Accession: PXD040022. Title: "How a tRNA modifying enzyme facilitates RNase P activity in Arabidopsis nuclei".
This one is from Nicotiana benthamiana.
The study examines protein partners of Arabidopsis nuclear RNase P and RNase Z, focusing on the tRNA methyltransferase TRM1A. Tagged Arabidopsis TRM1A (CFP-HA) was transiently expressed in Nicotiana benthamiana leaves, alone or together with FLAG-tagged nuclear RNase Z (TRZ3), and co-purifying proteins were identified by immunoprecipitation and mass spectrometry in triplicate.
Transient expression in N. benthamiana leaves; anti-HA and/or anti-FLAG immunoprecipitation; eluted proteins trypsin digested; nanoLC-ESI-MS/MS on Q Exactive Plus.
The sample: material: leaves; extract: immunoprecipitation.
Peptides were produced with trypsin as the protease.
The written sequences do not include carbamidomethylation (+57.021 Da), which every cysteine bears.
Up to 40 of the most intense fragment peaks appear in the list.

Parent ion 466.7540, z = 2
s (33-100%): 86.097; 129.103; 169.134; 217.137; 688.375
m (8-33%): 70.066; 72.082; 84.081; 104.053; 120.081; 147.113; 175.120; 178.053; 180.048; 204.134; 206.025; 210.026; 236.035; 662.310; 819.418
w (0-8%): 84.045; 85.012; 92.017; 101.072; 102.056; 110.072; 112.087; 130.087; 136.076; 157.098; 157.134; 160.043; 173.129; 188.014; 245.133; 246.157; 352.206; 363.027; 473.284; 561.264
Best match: IMSQNALR
Confidence in the match: very high, 98%
Chemical formula: C38H69N13O12S; Precursor mass error: +2.7 ppm; Matched intensity: 49%; Cleavages seen: 4 of 7; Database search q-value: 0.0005
Peaks accounted for:
imm Q-NH3: 84.045
imm L/I: 86.097
imm Q: 101.072
imm M: 104.053
imm R-NH3: 112.087
y1: 175.120
a2: 217.137
b2: 245.133
y4: 473.284
y6: 688.375
y7: 819.418